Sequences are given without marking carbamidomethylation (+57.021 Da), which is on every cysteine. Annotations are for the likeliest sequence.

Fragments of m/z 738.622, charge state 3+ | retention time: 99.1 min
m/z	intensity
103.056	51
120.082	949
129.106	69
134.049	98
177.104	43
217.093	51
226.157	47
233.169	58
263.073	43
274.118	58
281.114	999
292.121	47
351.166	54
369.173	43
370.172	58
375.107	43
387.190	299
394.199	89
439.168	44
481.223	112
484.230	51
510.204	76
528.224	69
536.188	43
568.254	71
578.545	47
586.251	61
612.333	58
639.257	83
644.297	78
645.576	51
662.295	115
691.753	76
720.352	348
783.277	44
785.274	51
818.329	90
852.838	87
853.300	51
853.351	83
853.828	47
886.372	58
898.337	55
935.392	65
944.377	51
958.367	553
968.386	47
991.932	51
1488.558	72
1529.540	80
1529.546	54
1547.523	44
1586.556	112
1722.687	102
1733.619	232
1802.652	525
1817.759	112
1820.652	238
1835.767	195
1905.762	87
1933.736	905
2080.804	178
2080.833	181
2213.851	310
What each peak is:
281.11  y(2)+ +FD
394.20  y(3)+ +L
481.22  y(4)+ +S
387.19  b(3)+ +KEE
612.33  b(5)+ +PK
691.75  b(11)++
1529.54  b(12)+ +M(ox)
1586.56  b(13)+ +G
1733.62  b(14)+ +F
1820.65  b(15)+ +S
1933.74  b(16)+ +L
2080.80  b(17)+ +F
369.17  b(3)-H2O+
510.20  b(8)-H2O++
785.27  b(13)-NH3++
818.33  b(14)-H3PO4++
1722.69  b(15)-H3PO4+
1802.65  b(15)-H2O+
1835.77  b(16)-H3PO4+
958.37  b(16)-H2O++
2213.85  parent+
226.16  internal-PK
120.08  immonium F
Match: KEEPKEES(ph)DDDM(ox)GFSLFD
Certainty: 99%
Other contenders: nothing close
PTMs: phosphorylation on S8 and oxidation on M12
Formula: C90H133N20O41PS
Intensity explained: 68%
Backbone bonds with an ion: 9 of 17
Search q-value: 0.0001
Residues the ladder does not order: K1-E3, P4-K5, E6-D11

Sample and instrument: Sample details: organism: Physcomitrella patens. The protease here was trypsin. The experiment used TripleTOF 5600 as its mass spectrometer.